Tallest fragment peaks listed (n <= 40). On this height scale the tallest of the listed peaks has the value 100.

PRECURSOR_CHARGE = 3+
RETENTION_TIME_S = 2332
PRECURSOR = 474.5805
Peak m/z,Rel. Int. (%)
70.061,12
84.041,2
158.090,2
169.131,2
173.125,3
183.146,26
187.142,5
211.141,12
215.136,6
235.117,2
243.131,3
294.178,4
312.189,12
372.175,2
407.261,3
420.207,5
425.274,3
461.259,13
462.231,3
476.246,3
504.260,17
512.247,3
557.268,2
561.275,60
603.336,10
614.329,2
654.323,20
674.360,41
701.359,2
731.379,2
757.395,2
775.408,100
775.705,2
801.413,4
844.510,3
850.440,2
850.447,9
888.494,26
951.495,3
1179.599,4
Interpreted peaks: 215.136 a2, 243.131 b2, 372.175 b3, 420.207 y4, 476.246 y9²⁺, 557.268 y5, 654.323 y6, 850.440 y8, 951.495 y9, 1179.599 y11
Interpretation: IEEVTPVPHDGTK
Reliability: 90%
Formula: C62H100N16O22
Share of listed intensity explained: 12%
Taxon: Cuniculiplasma divulgatum
Observed mass: 1420.720 Da

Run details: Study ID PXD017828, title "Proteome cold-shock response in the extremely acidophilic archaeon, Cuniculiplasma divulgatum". This one is from Cuniculiplasma divulgatum. Experimental condition: strain: S5 (JCM 30642T); material: cells; medium: modified DSMZ medium 88. Digested with trypsin.